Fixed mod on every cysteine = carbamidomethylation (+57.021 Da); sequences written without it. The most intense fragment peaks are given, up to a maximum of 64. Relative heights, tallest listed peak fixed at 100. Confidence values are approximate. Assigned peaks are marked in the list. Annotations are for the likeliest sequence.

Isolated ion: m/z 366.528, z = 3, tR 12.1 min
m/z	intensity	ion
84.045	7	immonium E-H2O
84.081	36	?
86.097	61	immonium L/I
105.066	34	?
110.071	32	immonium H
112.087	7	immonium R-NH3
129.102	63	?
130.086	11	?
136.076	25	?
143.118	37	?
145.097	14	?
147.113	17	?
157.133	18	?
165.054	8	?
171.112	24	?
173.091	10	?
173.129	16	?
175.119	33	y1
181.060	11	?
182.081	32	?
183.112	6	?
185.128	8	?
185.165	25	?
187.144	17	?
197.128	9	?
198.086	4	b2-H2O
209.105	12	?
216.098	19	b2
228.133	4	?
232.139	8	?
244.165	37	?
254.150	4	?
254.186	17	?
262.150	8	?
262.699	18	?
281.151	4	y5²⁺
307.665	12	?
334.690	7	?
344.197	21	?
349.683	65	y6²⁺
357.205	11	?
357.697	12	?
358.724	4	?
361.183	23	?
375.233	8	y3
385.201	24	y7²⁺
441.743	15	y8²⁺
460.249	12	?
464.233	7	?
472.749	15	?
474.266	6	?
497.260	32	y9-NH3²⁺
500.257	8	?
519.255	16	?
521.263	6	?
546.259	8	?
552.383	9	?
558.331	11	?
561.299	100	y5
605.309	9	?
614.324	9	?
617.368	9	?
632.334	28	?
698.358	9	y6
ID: SQIAHGETVR
How sure: 0.99
Intensity explained: 35%
Backbone bonds with an ion: 6 of 9
Observed mass: 1096.562 Da

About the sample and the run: Proteolytic enzyme: trypsin.